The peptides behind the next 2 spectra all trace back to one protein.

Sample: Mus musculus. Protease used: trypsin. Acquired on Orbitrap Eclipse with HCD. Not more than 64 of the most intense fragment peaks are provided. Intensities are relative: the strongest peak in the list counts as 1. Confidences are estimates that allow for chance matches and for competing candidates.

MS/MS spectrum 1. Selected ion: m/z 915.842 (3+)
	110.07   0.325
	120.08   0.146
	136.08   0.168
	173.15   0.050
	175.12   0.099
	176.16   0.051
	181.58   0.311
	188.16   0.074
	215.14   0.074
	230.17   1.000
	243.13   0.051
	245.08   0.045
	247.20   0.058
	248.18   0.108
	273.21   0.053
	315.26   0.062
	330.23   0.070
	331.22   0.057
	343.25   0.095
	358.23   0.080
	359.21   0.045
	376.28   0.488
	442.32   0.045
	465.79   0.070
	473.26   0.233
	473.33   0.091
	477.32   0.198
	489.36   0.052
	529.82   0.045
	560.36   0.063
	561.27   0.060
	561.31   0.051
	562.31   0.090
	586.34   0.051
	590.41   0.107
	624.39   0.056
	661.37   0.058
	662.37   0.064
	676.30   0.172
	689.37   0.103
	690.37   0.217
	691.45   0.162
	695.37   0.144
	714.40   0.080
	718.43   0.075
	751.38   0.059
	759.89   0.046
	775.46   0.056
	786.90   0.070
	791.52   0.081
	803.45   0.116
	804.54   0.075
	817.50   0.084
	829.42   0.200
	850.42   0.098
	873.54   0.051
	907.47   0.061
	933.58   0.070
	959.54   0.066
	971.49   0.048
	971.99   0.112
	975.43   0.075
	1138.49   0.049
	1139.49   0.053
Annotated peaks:
376.28  y1
477.32  y2
590.41  y3
691.45  y4
804.54  y5
933.58  y6
358.23  b1
473.26  b2
586.34  b3
714.40  b4
829.42  b5
850.42  b13++
971.49  b15++
330.23  a1
230.17  whole tag
Plausible peptides:
#1 [TMT6plex]-QDLQDERDSLAAQLEITLTK[TMT6plex]: very strong

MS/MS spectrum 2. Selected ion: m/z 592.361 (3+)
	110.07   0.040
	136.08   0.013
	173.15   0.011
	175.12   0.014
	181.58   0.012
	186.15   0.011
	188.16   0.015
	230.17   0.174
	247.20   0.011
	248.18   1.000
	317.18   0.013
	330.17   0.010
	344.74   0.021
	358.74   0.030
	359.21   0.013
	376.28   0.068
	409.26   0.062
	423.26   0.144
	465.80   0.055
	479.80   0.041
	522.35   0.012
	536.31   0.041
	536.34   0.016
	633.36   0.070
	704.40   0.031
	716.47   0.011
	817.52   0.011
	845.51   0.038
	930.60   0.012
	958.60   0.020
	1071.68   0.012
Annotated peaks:
376.28  y1
536.31  y2
633.36  y3
317.18  y3++
704.40  y4
716.47  b2
358.74  b2++
845.51  b3
423.26  b3++
958.60  b4
479.80  b4++
1071.68  b5
536.34  b5++
817.52  a3
930.60  a4
230.17  whole tag
Plausible peptides:
#1 [TMT6plex]-K[TMT6plex]EEIIAPC[Carbamidomethyl]K[TMT6plex]: very strong

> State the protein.
Rho-associated protein kinase 2 (Rock2, P70336).

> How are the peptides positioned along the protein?
QDLQDERDSLAAQLEITLTK (902-921), KEEIIAPCK (1308-1316).

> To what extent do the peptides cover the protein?
covered=29; length=1388 residues; coverage=2%